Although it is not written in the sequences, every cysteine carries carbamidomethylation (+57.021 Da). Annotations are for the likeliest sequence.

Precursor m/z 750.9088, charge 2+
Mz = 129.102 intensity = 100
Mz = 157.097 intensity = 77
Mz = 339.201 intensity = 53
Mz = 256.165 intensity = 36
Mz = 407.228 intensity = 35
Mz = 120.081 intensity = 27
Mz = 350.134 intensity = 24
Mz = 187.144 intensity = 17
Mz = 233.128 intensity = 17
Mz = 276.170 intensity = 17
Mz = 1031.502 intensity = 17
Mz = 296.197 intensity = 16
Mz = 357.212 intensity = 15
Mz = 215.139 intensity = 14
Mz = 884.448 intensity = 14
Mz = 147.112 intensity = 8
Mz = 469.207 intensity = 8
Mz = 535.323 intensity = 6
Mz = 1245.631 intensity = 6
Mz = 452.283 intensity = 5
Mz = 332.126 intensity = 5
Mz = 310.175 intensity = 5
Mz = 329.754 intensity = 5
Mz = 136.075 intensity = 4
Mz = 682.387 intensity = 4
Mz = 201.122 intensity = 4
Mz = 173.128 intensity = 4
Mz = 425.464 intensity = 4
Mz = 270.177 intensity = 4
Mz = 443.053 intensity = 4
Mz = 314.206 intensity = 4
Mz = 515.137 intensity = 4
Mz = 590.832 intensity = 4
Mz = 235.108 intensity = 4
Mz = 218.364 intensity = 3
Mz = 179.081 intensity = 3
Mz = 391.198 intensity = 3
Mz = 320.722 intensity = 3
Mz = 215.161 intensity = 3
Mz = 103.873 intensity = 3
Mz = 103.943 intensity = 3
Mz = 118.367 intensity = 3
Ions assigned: y1 = 147.11 | y2 = 310.18 | y3 = 407.23 | y4 = 535.32 | y5 = 682.39 | y7 = 884.45 | b1 = 157.10 | b2 = 256.17 | b3 = 357.21 | b3-H2O = 339.20 | b4-H2O = 452.28 | a1 = 129.10 | int. VT-CO = 173.13 | int. TL-CO = 187.14 | int. VT = 201.12 | int. TL = 215.14 | int. FS = 235.11 | int. FK = 276.17 | int. VTL-H2O = 296.20 | int. VTL = 314.21 | int. FSD-H2O = 332.13 | int. FSD = 350.13 | int. DFK = 391.20 | Imm-F = 120.08 | Imm-Y = 136.08
Peptide: (+43.01)-IVTLFSDFKPYK
Certainty: 99%
Molecular formula: C73H109N15O19; Calculated mass: 1499.8024 Da; Precursor error: +0.4 ppm; Explained intensity: 84%; Backbone bonds with an ion: 9 of 11; Taxon: Homo sapiens; Precursor neutral mass: 1499.803 Da

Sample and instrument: The sample comes from Homo sapiens. The digestion used trypsin. Precursor fragmentation: HCD.